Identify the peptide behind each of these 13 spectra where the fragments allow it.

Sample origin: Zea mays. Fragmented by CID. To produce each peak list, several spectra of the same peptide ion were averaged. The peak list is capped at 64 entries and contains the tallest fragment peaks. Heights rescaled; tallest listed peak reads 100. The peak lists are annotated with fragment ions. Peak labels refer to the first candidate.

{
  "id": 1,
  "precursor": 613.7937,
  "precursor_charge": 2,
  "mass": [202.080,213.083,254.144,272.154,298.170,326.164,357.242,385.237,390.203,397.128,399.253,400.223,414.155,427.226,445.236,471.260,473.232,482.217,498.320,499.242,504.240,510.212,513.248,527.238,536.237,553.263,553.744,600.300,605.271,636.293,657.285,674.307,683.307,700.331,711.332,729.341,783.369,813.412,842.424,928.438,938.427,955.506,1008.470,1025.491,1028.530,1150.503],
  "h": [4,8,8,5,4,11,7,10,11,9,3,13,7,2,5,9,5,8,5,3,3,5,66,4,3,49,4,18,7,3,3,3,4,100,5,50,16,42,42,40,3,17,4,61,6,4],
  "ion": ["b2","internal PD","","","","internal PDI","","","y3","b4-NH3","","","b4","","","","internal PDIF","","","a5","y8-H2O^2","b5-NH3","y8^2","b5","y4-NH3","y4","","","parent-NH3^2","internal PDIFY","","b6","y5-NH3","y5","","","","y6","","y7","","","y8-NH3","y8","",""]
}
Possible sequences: {"SNPDIFYTNR": "99%"}
Residues the ladder does not order: S1-N2, T8-R10

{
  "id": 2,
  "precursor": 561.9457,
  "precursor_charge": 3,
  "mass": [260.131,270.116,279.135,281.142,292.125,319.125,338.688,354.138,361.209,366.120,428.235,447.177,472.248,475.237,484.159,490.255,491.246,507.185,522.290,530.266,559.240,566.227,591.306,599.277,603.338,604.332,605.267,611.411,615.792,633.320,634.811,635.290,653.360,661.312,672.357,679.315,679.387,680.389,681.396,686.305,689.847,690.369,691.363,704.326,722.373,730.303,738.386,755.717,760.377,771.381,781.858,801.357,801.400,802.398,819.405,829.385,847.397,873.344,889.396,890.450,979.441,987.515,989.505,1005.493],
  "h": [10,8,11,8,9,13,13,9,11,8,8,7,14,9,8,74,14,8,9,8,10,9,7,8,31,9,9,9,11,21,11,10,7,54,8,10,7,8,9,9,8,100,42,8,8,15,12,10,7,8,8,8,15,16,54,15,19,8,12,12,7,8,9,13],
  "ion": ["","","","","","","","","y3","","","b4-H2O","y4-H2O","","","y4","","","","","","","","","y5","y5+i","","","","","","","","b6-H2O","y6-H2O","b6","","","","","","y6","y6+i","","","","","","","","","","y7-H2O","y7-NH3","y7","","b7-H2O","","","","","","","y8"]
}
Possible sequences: {"TESFLTWESLESVR": "90%"}
Residues the ladder does not order: T1-T6, S12-R14

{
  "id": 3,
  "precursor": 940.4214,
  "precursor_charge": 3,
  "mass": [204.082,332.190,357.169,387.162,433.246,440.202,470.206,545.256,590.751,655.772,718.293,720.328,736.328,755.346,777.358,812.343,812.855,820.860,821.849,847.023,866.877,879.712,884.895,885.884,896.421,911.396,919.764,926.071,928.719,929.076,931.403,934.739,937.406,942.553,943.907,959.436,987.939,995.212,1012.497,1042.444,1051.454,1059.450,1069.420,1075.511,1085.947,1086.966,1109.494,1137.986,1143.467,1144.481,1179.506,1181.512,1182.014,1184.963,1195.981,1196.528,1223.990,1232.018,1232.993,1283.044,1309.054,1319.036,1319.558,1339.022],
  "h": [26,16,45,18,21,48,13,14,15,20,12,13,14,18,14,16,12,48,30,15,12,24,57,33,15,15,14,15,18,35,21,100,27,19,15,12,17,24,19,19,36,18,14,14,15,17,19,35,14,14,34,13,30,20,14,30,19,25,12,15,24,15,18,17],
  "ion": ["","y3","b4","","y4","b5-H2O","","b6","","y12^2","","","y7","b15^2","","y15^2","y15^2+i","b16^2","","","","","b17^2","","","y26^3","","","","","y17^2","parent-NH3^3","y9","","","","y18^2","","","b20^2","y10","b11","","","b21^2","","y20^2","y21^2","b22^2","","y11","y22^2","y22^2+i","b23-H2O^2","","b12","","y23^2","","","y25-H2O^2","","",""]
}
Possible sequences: {"SPATTSGDQITHQNAMQNSNSDTTQGK": "99%"}
Residues the ladder does not order: P2-T4, D8-Q9, Q13-A15, S19-N20, Q25-K27

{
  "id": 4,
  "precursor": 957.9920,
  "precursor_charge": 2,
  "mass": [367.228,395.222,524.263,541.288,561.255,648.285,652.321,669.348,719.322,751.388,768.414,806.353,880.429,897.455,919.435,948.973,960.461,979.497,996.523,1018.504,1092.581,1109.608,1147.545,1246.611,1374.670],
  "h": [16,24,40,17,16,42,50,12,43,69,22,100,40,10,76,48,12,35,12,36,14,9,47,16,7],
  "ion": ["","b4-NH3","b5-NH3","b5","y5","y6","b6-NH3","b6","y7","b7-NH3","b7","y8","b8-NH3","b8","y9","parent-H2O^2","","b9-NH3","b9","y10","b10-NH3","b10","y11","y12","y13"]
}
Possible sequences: {"QLGLEQVEVLSASDEAAR": "99%"}
Residues the ladder does not order: Q1-E5, D14-R18

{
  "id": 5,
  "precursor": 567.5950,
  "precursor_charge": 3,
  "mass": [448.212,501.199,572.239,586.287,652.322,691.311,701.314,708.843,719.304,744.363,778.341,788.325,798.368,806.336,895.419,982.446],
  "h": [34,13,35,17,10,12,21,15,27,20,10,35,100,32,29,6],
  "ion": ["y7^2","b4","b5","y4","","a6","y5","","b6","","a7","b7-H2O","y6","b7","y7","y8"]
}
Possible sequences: {"THFDAFSPPDFYTR": "99%"}
Residues the ladder does not order: T1-D4, F11-R14

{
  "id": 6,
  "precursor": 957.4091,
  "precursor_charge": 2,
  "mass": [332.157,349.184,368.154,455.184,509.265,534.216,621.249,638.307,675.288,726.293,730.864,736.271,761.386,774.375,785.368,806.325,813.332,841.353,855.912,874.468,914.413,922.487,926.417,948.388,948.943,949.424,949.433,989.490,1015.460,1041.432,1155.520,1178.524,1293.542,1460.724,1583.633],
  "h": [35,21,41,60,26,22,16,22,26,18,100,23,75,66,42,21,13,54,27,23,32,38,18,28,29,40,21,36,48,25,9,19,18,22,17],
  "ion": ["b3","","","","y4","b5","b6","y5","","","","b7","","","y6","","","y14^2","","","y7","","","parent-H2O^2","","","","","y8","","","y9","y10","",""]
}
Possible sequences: {"TMVSDSDYTEFENFTK": "99%"}
Residues the ladder does not order: T1-M2, S4-D5, N13-K16

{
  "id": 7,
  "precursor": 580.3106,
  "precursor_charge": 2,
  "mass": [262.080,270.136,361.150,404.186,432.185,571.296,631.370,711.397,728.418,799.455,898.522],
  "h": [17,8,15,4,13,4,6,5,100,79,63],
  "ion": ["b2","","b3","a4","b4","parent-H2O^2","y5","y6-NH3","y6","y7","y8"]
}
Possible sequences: {"TC[Carbamidomethyl]VAPLETIR": "90%"}
Residues the ladder does not order: T1-C2, L6-R10

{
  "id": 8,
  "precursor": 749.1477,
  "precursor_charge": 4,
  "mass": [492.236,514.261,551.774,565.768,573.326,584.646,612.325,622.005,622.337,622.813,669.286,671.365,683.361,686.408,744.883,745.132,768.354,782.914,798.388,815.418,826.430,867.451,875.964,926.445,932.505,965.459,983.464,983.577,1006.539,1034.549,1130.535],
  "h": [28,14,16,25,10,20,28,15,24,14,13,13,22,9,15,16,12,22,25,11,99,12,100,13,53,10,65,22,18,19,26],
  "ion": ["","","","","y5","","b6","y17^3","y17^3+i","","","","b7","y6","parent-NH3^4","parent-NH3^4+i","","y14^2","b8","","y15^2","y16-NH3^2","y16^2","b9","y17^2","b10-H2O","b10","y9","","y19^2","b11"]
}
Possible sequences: {"TPSQVVADQGFLVSSDNHKPTVLVQQAK": "80%", "PTSQVVADQGFLVSSDNHKPTVLVQQAK": "10%"}
The peaks leave doubt about the order of one residue pair.

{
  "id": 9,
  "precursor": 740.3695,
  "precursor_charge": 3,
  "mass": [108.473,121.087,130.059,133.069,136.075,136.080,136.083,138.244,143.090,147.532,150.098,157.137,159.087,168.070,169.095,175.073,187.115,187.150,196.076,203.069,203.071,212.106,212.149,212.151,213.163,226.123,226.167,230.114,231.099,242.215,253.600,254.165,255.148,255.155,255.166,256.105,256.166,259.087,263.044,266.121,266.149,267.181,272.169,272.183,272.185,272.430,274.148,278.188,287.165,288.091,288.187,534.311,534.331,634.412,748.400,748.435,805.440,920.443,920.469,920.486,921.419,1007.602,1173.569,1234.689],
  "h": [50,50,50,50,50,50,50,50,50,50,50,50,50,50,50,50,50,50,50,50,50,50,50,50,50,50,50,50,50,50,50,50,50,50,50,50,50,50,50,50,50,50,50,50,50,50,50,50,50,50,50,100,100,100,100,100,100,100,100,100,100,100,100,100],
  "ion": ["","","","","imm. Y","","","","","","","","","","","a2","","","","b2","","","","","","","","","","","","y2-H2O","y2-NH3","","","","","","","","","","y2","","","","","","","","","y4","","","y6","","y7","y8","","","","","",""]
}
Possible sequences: {"SDPNSESRLTLVDGDVYVPR": "90%"}
Residues the ladder does not order: S1-D2, P3-V12, D15-V16, Y17-V18, P19-R20

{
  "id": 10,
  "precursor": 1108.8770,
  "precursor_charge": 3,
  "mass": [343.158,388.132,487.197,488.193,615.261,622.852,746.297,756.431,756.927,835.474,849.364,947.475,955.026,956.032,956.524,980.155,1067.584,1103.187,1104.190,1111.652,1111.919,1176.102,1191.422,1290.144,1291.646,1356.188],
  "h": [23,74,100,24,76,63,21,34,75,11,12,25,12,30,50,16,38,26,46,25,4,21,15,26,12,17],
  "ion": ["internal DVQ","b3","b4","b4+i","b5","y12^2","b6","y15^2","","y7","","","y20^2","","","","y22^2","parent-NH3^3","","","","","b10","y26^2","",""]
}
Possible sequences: {"[Acetyl]-TEDVQMNDSEPQPAASAPAVGAPALSTLHHLK": "90%"}
Residues the ladder does not order: T1-D3, N7-E10, P11-Q12, P13-A17, P18-V20, G21-L25, S26-K32

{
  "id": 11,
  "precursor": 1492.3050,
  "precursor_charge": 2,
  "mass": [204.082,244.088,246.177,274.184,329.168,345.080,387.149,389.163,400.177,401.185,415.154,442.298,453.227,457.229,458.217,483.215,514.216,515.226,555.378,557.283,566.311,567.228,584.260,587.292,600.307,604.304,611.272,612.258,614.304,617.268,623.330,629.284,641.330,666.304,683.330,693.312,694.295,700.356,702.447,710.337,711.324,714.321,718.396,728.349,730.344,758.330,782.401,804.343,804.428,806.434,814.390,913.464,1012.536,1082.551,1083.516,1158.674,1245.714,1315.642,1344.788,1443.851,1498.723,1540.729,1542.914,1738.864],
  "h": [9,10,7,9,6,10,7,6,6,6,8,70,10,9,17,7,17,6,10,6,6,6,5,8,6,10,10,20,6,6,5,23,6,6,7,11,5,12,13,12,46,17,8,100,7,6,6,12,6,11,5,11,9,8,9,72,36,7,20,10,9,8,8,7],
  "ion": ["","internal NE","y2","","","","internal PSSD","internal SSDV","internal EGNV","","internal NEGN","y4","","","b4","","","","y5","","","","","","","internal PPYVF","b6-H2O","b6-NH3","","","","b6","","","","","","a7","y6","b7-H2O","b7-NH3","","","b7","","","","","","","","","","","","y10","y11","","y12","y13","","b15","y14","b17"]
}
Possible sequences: {"TLNEGNVPSSDVVEVVVSPPYVFLPVVK": "90%"}
Residues the ladder does not order: T1-E4, G5-N6, P8-E14, P19-V22, P25-V26, V27-K28

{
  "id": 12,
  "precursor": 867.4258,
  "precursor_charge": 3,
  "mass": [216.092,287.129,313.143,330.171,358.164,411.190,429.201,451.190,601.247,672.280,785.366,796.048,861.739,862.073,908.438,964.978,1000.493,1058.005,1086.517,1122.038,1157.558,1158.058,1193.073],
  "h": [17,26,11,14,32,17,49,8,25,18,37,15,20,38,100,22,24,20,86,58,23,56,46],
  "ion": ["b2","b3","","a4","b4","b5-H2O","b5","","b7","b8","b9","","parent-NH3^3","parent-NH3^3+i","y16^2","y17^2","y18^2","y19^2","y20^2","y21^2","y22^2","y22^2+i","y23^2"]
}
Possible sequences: {"SQAAAGDALPAADELPGERPFPYEK": "90%"}
Residues the ladder does not order: S1-Q2, P10-K25

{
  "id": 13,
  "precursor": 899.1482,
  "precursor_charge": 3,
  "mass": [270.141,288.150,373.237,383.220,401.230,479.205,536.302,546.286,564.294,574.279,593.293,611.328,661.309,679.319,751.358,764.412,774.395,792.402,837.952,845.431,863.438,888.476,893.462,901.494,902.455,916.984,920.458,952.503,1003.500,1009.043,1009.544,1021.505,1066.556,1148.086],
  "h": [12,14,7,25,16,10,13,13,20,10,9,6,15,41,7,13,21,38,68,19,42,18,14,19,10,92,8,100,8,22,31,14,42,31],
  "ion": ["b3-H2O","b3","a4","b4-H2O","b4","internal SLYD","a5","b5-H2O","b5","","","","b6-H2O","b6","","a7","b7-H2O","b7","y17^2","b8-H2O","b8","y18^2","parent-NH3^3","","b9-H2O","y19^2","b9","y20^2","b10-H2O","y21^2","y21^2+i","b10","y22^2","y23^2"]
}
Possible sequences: {"SLSLYDIAGTPGVAADVSHINSPALVK": "90%"}
Residues the ladder does not order: S1-S3, P11-K27